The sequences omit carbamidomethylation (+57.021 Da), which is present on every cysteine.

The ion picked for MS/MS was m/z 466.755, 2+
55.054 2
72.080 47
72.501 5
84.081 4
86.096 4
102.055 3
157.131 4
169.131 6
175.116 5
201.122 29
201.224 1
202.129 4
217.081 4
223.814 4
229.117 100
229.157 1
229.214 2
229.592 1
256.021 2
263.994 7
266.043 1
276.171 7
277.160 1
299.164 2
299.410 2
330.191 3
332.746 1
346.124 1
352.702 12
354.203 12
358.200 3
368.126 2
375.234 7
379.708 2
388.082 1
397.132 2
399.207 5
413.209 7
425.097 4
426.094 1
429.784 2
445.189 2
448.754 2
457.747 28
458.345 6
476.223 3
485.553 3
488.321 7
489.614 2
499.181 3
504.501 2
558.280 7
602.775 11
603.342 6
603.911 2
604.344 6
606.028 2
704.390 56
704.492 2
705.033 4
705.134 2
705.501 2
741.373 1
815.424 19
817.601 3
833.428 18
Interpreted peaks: 229.117 b2 | 704.390 y6 | 72.080 imm. V | 201.122 a2 | 457.747 p-18^2 | 815.424 y7-18 | 833.428 y7 | 352.702 y6^2 | 558.280 b5 | 488.321 y4 | 375.234 y3 | 175.116 y1 | 86.096 imm. L/I | 217.081 internal-ES | 358.200 y3-17 | 102.055 imm. E | 445.189 b4 | 346.124 internal-EES
Best match: VEESILSR (prob. 45%); VEESLLSR (prob. 45%)
Leucine and isoleucine cannot be told apart here.
Precursor neutral mass: 931.495 Da

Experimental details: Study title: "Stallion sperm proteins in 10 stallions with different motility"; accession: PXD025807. Sample species: Equus caballus. Recorded for this sample: material: spermatozoa; method: reversed-phase UHPLC, positive ESI, Q-TOF, auto MS/MS, label-free. Digested with trypsin. Fragmented by CID.